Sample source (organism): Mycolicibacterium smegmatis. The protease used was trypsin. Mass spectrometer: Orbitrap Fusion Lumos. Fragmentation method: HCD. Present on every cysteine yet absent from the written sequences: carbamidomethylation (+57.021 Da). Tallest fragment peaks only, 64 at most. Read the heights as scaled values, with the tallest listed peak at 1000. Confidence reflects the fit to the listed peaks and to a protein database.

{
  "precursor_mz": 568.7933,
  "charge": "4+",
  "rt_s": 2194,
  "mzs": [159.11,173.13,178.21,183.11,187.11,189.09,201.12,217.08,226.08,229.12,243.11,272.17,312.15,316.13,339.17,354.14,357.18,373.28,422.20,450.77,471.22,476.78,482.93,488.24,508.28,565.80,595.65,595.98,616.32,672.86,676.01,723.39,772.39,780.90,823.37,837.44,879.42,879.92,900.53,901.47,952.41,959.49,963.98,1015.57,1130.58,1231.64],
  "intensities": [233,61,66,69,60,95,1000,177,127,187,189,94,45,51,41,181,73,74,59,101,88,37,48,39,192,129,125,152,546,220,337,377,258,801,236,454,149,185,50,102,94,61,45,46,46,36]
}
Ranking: {"DLQNQIDTLTDDKNRLNQK": "99%"}
Modifications: none
Elemental formula: C93H158N30O36
Calculated mass: 2271.1455 Da
Precursor error: -0.6 ppm
Bond coverage: 11 of 18
Species: Mycolicibacterium smegmatis
Order taken from the database: D1-L2, K13-K19
Annotated peaks: 201.12: a(2); 780.90: y(13)^2; 616.32: y(10)^2; 837.44: y(14)^2; 723.39: y(12)^2; 772.39: y(13)-17^2; 672.86: y(11)^2; 508.28: y(8)^2; 243.11: QN internal; 229.12: b(2); 217.08: DT internal; 565.80: y(9)^2; 901.47: y(15)^2; 450.77: y(7)^2; 189.09: DT-28 internal; 471.22: b(4); 357.18: b(3); 900.53: y(7); 1130.58: y(9); 1015.57: y(8); 339.17: b(3)-18; 1231.64: y(10)